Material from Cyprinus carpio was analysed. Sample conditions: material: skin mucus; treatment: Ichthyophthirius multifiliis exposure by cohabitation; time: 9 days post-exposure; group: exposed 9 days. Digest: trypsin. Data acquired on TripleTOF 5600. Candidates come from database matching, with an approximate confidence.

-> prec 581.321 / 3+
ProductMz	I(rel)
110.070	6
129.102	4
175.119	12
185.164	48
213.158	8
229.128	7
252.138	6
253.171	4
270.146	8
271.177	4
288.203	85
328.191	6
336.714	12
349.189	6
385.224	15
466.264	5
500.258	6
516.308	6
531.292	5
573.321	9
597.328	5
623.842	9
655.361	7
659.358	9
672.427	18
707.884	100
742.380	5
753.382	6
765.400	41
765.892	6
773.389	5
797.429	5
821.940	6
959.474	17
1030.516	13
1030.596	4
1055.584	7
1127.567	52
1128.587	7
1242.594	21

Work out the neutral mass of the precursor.
That works out to 1740.941 Da: (m/z − 1.00728) × 3.

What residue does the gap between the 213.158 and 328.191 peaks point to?
gap=115.033; residue=aspartate (D); residue mass=115.027

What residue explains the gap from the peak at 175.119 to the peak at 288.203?
Difference 113.084, in line with leucine or isoleucine (L/I) (residue mass 113.084).

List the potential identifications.
#1 VIDPATATSVDLRDIR [99%]

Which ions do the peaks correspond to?
ion	m/z
y13²⁺	707.884
y2	288.203
a2	185.164
y14²⁺	765.400
y5	672.427
y3-H2O	385.224
y1	175.119
y5²⁺	336.714
y10²⁺	573.321
y11²⁺	623.842
y12²⁺	659.358
b2	213.158
int. PAT	270.146
y10-NH3	1128.587
b3	328.191
y15²⁺	821.940
b6	597.328
y2-NH3	271.177

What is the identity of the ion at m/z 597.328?
The peak at m/z 597.328 is the ion b6, which here means the first 6 residues (VIDPAT), charge 1+.

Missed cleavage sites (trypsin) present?
1 altogether: after R13.